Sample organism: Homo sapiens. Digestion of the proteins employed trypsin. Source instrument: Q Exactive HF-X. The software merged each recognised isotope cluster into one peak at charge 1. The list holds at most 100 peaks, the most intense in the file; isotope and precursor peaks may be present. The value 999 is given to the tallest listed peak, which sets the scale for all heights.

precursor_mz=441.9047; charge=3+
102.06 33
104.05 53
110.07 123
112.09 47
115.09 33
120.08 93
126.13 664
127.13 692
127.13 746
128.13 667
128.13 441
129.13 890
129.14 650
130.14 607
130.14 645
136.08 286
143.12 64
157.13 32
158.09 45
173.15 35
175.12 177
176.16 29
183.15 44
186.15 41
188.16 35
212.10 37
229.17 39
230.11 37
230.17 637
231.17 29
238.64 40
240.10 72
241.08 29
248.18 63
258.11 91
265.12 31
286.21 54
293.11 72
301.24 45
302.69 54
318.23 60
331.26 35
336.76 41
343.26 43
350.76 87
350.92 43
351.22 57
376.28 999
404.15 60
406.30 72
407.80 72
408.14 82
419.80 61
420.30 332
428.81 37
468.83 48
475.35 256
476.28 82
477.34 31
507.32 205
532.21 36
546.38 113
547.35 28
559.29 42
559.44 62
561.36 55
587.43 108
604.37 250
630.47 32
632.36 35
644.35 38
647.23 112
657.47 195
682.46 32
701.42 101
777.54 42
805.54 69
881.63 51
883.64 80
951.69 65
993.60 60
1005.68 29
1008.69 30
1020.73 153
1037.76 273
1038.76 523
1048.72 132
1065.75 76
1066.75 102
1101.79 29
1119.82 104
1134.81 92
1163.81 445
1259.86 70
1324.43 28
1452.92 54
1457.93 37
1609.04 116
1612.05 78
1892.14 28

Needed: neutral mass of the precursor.
That works out to 1322.692 Da: (m/z − 1.00728) × 3.

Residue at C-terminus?
Lysine, written K.

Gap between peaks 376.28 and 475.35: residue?
Subtraction gives 99.07, which matches the residue mass of valine (V) (99.07).

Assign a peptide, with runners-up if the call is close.
QEYEDIAVK(+229.16) [secure]

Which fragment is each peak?
102.06 → immonium E
126.13 → reporter
127.13 → reporter
127.13 → reporter
128.13 → reporter
128.13 → reporter
129.13 → reporter
129.14 → reporter
130.14 → reporter
130.14 → reporter
136.08 → immonium Y
230.11 → a(2)
230.17 → tag ion
231.17 → tag ion iso1
240.10 → b(2)-H2O
241.08 → b(2)-NH3
258.11 → b(2)
376.28 → y(1)
404.15 → b(3)-NH3
408.14 → int YED
475.35 → y(2)
532.21 → b(4)-H2O
546.38 → y(3)
647.23 → b(5)-H2O